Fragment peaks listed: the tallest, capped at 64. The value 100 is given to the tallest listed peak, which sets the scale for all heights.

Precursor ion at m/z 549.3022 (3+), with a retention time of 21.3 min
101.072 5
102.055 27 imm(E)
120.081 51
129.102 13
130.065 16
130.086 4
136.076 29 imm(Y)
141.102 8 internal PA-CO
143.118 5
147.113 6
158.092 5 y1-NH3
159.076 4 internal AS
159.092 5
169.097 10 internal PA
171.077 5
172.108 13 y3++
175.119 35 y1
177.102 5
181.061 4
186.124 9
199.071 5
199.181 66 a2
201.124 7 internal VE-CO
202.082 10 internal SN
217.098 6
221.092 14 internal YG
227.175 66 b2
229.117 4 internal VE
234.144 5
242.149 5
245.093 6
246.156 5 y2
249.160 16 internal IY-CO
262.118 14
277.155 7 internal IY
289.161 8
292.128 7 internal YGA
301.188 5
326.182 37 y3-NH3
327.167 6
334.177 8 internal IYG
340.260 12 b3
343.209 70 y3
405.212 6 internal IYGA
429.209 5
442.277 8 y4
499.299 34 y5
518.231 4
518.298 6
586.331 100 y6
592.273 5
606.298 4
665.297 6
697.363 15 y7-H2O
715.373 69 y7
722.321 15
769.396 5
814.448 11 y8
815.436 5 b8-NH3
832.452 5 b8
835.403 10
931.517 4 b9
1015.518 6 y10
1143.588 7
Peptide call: LLIYGASNVESGVPAR
Confidence: 0.75
Lower-ranked matches: something else 0.25

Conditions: Proteins were digested with trypsin. Note that the data were acquired on Q Exactive HF with HCD fragmentation.